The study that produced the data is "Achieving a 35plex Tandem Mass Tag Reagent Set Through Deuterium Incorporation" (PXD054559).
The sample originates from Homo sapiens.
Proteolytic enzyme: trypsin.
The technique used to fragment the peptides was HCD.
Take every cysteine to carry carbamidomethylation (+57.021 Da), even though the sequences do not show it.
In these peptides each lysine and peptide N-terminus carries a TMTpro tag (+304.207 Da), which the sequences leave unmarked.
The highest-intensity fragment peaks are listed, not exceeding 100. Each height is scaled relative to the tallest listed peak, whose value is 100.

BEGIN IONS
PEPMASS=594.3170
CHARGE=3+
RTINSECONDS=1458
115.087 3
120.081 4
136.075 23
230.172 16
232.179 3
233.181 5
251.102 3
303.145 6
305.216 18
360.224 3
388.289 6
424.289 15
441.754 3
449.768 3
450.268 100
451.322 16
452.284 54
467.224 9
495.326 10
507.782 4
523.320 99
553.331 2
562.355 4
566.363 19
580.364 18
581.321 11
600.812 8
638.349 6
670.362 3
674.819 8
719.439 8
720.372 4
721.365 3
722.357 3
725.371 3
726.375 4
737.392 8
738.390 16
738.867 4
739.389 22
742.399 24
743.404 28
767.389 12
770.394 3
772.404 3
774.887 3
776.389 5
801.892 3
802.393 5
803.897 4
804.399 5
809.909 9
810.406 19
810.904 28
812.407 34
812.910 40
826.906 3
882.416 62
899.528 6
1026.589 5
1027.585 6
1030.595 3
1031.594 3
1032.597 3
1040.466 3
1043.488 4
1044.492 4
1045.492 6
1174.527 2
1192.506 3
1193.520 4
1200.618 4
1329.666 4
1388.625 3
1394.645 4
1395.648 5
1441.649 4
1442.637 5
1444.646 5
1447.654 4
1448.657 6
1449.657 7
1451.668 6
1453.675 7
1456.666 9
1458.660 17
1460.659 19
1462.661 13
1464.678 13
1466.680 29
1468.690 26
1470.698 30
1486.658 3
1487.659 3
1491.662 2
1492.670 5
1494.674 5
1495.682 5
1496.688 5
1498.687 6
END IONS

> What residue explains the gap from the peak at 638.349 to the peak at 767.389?
Here the gap is 129.040, a match for glutamate (E) with its residue mass of 129.043.

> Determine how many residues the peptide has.
The peptide has 9 residues.

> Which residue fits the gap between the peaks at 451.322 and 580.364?
That is a gap of 129.042, so it matches glutamate (E) (residue mass 129.043).

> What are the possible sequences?
1) FEGEDYREK, 99%

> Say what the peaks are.
imm F at 120.081, imm Y at 136.075, cleaved tag at 305.216, y3-NH3^2+ at 360.224, a1 at 424.289, y4-NH3^2+ at 441.754, y4^2+ at 450.268, y1 at 451.322, b1 at 452.284, y5^2+ at 507.782, a2 at 553.331, y2-H2O at 562.355, y2 at 580.364, b2 at 581.321, y7^2+ at 600.812, b3 at 638.349, y3-NH3 at 719.439, b4 at 767.389, b5 at 882.416, y4 at 899.528, b6 at 1045.492, y7 at 1200.618, y8 at 1329.666

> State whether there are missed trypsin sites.
Cleavage was missed after R7, for a total of 1.

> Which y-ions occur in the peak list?
y1, y2, y4, y5, y7 and y8.

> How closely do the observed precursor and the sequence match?
The calculated m/z equals 594.3169; accordingly, the error equals +0.2 ppm.

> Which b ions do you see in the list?
b1, b2, b3, b4, b5 and b6.